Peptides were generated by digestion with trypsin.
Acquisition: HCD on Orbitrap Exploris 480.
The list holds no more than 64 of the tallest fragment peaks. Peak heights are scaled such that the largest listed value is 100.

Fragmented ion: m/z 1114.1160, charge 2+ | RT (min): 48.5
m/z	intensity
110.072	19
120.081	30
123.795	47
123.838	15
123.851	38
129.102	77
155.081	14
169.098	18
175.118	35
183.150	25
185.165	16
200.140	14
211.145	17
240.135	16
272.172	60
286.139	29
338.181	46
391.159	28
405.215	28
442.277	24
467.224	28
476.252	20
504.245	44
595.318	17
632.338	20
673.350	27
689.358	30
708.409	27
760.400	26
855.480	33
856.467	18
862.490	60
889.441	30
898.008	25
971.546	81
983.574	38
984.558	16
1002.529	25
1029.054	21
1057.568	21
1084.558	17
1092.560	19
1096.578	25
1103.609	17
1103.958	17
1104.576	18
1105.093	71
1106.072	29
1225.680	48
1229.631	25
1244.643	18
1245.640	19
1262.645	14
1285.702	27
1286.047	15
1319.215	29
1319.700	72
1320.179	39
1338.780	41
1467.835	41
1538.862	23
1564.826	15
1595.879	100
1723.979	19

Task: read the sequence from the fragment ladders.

Given a precursor m/z of 1114.1160 and a charge of 2+, the neutral mass equals 2226.217 Da.

y series, C-terminal residue first, counted from water plus a proton (19.018):
y1 175.118: +156.100 = R
y2 338.181: +163.063 = Y
y3 467.224: +129.043 = E
y4 595.318: +128.094 = K
y5 708.409: +113.091 = L/I
y6 855.480: +147.071 = F
y7 983.574: +128.094 = K
y(n) 1338.780: +355.206 = an unresolved gap
y(n) 1467.835: +129.055 = E
y(n) 1538.862: +71.027 = A
y(n) 1595.879: +57.017 = G
y(n) 1723.979: +128.100 = K
MH+ minus the last y ion: 503.25 = an unresolved gap

Reading from the N-terminal end, the b series starts at a proton (1.007):
b(n) 286.139: +285.132 = a gap that could be E + R, or V + W
b(n) 504.245: +218.106 = a gap that could be A + F
b(n) 632.338: +128.093 = K
b(n) 689.358: +57.020 = G
b(n) 760.400: +71.042 = A
b(n) 889.441: +129.041 = E
b(n) 1002.529: +113.088 = L/I
b(n) 1244.643: +242.114 = a gap that could be E + L/I, or N + Q

These steps get as far as <285.132><218.106>KGAEL<242.114>KFLKEYR, leaving the gaps open. I and L are not distinguished.

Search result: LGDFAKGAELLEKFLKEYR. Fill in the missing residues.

285.132: LGD, 285.132 by calculation
218.106: FA, 218.106 by calculation
242.114: LE, 242.127 by calculation
Whole peptide: calculated 2226.205 Da, measured 2226.217.

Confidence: near certain, 99%
Ion assignments: imm(F) = 120.081, y1 = 175.118, internal AK = 200.140, b3 = 286.139, y2 = 338.181, internal GDFA = 391.159, internal EKF = 405.215, y3 = 467.224, a5 = 476.252, b5 = 504.245, y4 = 595.318, b6 = 632.338, b7 = 689.358, y5 = 708.409, b8 = 760.400, y6 = 855.480, y14^2 = 862.490, b9 = 889.441, y15^2 = 898.008, y16^2 = 971.546, y7 = 983.574, b10 = 1002.529, y17^2 = 1029.054, y18^2 = 1057.568, p-H2O^2 = 1105.093, y9 = 1225.680, b12 = 1244.643, b12 13C = 1245.640, y10 = 1338.780, y11 = 1467.835, y12 = 1538.862, y13 = 1595.879, y14 = 1723.979